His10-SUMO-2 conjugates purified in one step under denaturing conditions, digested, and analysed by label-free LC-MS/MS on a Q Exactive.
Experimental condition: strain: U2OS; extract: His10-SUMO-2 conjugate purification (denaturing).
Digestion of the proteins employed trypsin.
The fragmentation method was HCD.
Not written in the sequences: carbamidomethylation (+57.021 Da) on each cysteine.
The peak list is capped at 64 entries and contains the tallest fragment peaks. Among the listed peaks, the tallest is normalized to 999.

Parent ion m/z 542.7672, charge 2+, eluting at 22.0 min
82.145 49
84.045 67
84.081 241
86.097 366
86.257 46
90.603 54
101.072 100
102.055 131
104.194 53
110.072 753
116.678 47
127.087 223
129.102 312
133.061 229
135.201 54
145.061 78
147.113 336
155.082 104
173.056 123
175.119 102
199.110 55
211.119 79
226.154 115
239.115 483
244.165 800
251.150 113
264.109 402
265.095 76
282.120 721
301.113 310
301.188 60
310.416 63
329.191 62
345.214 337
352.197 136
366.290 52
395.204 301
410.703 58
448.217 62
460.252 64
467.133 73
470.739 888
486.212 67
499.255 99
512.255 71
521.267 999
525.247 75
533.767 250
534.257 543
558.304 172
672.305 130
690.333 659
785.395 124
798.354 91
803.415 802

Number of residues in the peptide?
Residue count: 9.

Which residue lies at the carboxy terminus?
Lysine, symbol K.

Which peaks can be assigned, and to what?
y_1 +K 147.113 | y_2 +P 244.165 | y_3 +T 345.214 | y_6 +TED 690.333 | y_7 +L 803.415 | y_8++ +H 470.739 | b_1 +(carb)-T 145.061 | b_2 +H 282.120 | b_3 +L 395.204 | y_1-H2O 129.102 | y_2-H2O 226.154 | b_2-H2O 264.109 | precursor-H2O++ 533.767 | precursor-NH3++ 534.257 | internal-TP 199.110 | internal-HL 251.150 | internal-HLT 352.197 | Imm-E-H2O 84.045 | Imm-K-NH3 84.081 | Imm-L/I 86.097 | Imm-E 102.055 | Imm-H 110.072

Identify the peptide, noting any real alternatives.
(carb)-THLTEDTPK
Est. probability: 99%

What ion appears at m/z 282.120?
Ion b_2 is the peak at m/z 282.120: the first 2 residues (TH), charge 1+.

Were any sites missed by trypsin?
There are none.

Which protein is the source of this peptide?
Sterol-4-alpha-carboxylate 3-dehydrogenase, decarboxylating (NSDHL, Q15738), residues 16 to 24.

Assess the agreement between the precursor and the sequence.
The theoretical m/z is 542.7671, which gives an error of +0.2 ppm.